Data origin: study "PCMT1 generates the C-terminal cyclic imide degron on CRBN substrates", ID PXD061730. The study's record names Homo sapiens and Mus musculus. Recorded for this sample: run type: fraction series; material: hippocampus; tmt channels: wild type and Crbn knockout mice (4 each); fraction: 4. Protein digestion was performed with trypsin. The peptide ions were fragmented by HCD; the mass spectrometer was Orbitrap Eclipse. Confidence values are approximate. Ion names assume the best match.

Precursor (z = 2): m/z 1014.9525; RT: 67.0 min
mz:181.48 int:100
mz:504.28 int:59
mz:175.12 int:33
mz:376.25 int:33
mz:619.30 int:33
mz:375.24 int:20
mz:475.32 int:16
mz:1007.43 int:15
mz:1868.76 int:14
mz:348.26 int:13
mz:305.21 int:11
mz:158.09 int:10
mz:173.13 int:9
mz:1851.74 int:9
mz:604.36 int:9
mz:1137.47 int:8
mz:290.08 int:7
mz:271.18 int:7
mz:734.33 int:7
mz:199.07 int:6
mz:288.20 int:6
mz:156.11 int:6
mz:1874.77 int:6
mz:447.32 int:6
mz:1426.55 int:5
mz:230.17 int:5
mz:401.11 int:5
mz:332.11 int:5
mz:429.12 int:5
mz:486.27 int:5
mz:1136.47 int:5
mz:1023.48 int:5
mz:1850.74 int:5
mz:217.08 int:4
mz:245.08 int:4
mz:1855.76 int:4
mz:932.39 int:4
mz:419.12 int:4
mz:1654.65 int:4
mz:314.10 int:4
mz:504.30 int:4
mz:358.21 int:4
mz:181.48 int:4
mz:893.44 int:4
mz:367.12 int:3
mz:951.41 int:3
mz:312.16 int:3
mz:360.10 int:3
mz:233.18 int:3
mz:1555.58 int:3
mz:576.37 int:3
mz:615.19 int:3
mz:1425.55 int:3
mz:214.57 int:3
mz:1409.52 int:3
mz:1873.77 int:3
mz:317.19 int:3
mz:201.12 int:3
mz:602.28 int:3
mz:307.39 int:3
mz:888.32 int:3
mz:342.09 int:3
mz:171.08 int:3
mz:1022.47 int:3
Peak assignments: 158.09: y1-NH3 | 173.13: internal SL-CO | 175.12: y1 | 199.07: internal SE-H2O | 201.12: internal SL | 217.08: internal SE | 245.08: internal ED | 271.18: y2-NH3 | 288.20: y2 | 290.08: internal EC[Carbamidomethyl] | 305.21: cleaved tag | 314.10: internal SED-H2O | 332.11: internal SED | 342.09: internal EDD-H2O | 348.26: a1 | 358.21: y3-NH3 | 360.10: internal EDD | 375.24: y3 | 376.25: b1 | 401.11: internal EC[Carbamidomethyl]E-H2O | 419.12: internal EC[Carbamidomethyl]E | 447.32: a2 | 475.32: b2 | 486.27: y4-H2O | 504.28: y4 | 576.37: a3 | 602.28: y5-NH3 | 604.36: b3 | 619.30: y5 | 734.33: y6 | 893.44: b5 | 932.39: y8-H2O | 1007.43: y9 | 1022.47: b6 | 1136.47: y10 | 1425.55: y12
Putative peptide: [TMTpro]-AVEC[Carbamidomethyl]EEGSEDDESLR
P(correct): 0.99
Modified residues: a TMTpro tag on the N-terminus and carbamidomethylation on C4; Elemental formula: C74[13C]7H130N20[15N]2O36S; Monoisotopic mass: 2027.8914 Da; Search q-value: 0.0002; Source protein: Cleavage and polyadenylation specificity factor subunit 3 (Cpsf3, Q9QXK7); Protein positions: 652-666; Precursor neutral mass: 2027.890 Da